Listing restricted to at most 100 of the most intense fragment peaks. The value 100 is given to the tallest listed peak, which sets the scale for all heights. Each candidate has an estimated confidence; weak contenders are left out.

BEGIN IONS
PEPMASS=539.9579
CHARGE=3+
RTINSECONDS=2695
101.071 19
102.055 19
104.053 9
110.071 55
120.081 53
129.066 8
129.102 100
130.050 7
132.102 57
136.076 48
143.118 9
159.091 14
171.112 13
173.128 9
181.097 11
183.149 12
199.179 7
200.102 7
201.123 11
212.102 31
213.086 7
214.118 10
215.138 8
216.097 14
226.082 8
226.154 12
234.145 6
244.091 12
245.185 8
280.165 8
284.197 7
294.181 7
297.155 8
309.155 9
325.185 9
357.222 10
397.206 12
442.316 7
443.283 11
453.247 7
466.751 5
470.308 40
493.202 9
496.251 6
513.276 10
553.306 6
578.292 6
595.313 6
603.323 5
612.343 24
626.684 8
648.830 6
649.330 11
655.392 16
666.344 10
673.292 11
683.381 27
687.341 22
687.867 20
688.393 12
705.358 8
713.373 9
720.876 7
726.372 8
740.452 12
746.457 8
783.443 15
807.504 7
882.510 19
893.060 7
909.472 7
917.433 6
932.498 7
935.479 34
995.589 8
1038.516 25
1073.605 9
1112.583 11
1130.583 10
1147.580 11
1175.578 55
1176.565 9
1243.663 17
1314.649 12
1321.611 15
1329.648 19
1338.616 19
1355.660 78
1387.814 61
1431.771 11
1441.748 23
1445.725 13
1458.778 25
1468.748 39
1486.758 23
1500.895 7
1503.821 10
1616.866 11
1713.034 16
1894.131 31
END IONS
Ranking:
1. NELRVAPEEHPTLL 0.99
Calculated monoisotopic mass: 1616.8522 Da; Precursor error: -0.2 ppm; Backbone bonds with an ion: 10 of 13; Measured neutral mass: 1616.852 Da
Peaks accounted for: E immonium = 102.055 | H immonium = 110.071 | y1+ = 132.102 | a2+ = 216.097 | b2-H2O+ = 226.082 | b2+ = 244.091 | y2+ = 245.185 | int VAPE = 397.206 | y4+ = 443.283 | int PEEH = 493.202 | b4-NH3+ = 496.251 | b4+ = 513.276 | b5-NH3+ = 595.313 | b5+ = 612.343 | b6+ = 683.381 | b12++ = 687.341 | b8+ = 909.472 | y8+ = 935.479 | b9+ = 1038.516 | a10+ = 1147.580 | b10+ = 1175.578 | y11-H2O+ = 1243.663 | b12-H2O+ = 1355.660 | b13-H2O+ = 1468.748 | b13+ = 1486.758 | y13+ = 1503.821

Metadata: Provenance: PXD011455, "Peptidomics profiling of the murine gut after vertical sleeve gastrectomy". Sample source (organism): Mus musculus. Sample details: extract: 80% acetonitrile supernatant, HLB solid phase extraction, reduced and alkylated peptides. Enzyme field: none; sample not digested. Mass spectrometer used: Q Exactive.